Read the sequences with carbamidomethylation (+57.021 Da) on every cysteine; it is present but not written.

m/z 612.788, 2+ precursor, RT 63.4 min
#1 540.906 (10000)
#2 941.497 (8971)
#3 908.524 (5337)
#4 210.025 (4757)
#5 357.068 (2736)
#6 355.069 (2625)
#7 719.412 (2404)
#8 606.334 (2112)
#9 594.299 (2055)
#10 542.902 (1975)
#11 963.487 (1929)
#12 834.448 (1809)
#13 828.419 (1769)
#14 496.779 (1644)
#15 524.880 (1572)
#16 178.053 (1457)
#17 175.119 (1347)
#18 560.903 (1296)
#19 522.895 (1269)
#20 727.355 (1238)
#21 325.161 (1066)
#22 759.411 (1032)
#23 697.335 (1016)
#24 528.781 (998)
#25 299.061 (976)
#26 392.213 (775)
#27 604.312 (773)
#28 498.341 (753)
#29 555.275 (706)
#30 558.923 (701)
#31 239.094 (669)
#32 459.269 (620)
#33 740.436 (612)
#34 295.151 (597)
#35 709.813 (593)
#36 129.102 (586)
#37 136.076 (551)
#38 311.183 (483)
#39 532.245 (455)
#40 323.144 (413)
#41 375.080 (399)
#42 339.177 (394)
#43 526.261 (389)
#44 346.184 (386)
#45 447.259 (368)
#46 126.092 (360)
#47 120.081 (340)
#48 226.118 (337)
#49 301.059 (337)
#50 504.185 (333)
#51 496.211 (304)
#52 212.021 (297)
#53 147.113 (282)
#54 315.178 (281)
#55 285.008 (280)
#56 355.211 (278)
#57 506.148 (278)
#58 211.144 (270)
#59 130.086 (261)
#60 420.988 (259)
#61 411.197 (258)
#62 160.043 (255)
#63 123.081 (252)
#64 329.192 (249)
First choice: CTEDIFIGNR - high, 90%
PTMs: only the fixed ones
Monoisotopic mass: 1223.5605 Da
Bonds covered: 7 of 9
Protein: ABC transporter domain-containing protein (CHLRE_14g613950v5, A0A2K3CXF3)
Precursor neutral mass: 1223.561 Da
Order not fixed by the main ion series: C1-T2, G8-N9
Assignments: 175.119 -> y1 | 346.184 -> y3 | 459.269 -> y4 | 606.334 -> y5 | 719.412 -> y6 | 834.448 -> y7 | 963.487 -> y8 | 506.148 -> b4 | 120.081 -> immonium F

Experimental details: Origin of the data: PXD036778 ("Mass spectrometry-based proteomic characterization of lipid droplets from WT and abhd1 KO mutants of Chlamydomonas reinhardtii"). Species: Chlamydomonas reinhardtii. Lipid droplets were isolated from nitrogen-starved Chlamydomonas reinhardtii wild type and two abhd1 insertional knockout mutants. Label-free proteomics compares the LD protein composition between the mutants and wild type, with three replicates each. Conditions of this sample: material: isolated lipid droplets; treatment: nitrogen starvation; genotype: wild type. The protease used was trypsin. Spectra from Q Exactive HF.